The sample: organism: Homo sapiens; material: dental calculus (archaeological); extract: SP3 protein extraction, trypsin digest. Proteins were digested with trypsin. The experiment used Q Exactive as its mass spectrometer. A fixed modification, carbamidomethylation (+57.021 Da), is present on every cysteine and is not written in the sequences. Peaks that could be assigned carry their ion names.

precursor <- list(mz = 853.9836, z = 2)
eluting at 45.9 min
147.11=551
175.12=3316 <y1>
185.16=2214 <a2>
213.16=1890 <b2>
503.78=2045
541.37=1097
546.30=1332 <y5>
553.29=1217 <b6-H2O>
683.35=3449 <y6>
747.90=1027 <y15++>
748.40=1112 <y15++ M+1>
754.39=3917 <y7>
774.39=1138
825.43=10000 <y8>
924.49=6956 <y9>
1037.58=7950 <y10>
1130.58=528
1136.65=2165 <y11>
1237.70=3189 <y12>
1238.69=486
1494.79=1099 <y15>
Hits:
1) VLAGETVLVAAHGNSLR (prob. 99%)
Molecular formula: C74H127N23O23 | Mass error: +3.0 ppm | Explained intensity: 90% | Bonds covered: 10 of 16